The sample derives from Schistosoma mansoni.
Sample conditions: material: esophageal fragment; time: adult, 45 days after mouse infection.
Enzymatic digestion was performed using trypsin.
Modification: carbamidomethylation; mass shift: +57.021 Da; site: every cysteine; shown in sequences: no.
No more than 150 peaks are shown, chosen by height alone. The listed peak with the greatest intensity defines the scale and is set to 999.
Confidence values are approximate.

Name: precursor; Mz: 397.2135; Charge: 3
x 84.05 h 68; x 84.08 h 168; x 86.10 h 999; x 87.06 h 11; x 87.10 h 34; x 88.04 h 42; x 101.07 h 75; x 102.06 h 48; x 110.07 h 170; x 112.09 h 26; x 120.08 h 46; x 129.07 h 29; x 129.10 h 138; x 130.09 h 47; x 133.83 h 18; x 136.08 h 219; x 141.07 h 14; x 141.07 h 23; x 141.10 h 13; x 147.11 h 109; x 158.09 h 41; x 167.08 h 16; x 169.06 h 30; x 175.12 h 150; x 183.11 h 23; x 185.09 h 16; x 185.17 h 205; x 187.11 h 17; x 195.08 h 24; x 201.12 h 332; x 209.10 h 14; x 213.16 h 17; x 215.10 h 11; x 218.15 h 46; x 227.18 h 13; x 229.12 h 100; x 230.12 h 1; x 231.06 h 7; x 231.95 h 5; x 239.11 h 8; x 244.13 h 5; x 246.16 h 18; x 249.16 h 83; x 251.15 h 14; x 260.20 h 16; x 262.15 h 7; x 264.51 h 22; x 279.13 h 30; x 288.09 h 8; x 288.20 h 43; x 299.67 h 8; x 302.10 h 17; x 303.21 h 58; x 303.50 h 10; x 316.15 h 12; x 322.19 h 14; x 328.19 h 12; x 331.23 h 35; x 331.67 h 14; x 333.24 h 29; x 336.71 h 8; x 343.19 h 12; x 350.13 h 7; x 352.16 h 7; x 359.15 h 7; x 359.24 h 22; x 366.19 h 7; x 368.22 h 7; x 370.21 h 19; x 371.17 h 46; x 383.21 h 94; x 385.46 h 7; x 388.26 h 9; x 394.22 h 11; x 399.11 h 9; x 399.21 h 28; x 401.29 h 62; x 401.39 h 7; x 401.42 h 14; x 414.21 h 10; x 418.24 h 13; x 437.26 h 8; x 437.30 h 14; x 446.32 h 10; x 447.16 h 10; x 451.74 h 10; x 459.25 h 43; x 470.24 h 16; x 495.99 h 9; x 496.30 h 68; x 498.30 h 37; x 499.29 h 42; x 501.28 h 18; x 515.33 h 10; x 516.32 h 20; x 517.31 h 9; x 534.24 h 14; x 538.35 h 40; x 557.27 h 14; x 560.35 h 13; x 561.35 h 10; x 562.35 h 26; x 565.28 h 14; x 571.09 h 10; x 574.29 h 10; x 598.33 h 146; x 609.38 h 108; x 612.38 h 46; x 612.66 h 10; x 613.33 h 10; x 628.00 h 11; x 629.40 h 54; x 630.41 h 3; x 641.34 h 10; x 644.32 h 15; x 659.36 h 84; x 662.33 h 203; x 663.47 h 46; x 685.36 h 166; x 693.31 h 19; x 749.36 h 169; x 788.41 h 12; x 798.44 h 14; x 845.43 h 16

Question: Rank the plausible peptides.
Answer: LVDISPM(ox)DRK (confident, 99%)

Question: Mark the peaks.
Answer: [(84.08, "immonium K-NH3"), (86.10, "immonium L/I"), (87.10, "immonium L/I+i"), (88.04, "immonium D"), (112.09, "immonium R-NH3"), (129.10, "y1-H2O"), (130.09, "y1-NH3"), (147.11, "y1"), (185.17, "a2"), (213.16, "b2"), (299.67, "y5-CH4SO²⁺"), (303.21, "y2"), (316.15, "DIS internal"), (328.19, "b3"), (331.67, "y5²⁺"), (418.24, "y3"), (447.16, "SPM(ox)D internal"), (501.28, "y4-CH4SO"), (565.28, "y4"), (598.33, "y5-CH4SO"), (644.32, "y5-H2O"), (662.33, "y5"), (685.36, "y6-CH4SO"), (749.36, "y6"), (798.44, "y7-CH4SO"), (845.43, "y7-NH3")]

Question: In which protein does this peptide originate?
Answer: Basement membrane-specific heparan sulfate proteoglycan core protein (A0A5K4F322), residues 4592 to 4601; it is shared, with other genes numbering 1.